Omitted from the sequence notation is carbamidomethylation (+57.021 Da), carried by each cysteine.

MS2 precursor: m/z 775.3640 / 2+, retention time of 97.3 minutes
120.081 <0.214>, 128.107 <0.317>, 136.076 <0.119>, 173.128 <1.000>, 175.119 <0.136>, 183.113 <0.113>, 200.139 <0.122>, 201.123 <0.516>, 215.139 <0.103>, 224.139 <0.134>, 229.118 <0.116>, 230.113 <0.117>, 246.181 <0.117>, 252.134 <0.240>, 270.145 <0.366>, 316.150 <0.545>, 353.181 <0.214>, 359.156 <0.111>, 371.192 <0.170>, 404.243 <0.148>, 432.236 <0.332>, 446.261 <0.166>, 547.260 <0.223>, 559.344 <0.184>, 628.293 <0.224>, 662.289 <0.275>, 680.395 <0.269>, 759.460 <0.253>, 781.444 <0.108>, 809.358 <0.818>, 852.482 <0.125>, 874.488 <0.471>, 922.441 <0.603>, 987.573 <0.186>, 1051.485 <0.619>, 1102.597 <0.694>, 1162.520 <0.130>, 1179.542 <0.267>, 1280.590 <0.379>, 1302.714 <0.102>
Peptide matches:
#1 [Acetyl]-LNTQEIFDDWAR [90%]
Mods: acetylation on the N-terminus | Molecular formula: C69H100N18O23 | Mass error: -4.8 ppm | Protein match: Cytoplasmic dynein 1 heavy chain 1 (DYNC1H1, Q14204) | Measured neutral mass: 1548.713 Da | Order not fixed by the main ion series: L1-N2, W10-A11
Marked peaks: 175.119 (y1), 432.236 (y3), 547.260 (y4), 662.289 (y5), 809.358 (y6), 922.441 (y7), 1051.485 (y8), 1179.542 (y9), 1280.590 (y10), 270.145 (b2), 371.192 (b3), 628.293 (b5), 1162.520 (y9-NH3), 252.134 (b2-H2O), 353.181 (b3-H2O), 128.107 (a1), 230.113 (internal TQ), 359.156 (internal TQE), 120.081 (F immonium)

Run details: The material is from Homo sapiens. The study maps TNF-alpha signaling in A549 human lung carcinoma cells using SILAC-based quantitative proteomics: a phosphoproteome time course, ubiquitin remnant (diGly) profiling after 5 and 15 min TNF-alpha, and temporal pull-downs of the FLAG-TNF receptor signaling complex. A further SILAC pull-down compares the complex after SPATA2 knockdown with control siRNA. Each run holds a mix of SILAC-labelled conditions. The sample: strain: A549; material: cells; treatment: TNF-alpha; extract: FLAG-TNF receptor complex pull-down, in-gel digestion; method: SILAC labelling; fraction: 1. The peptides result from digestion with trypsin. How were the ions fragmented? By HCD.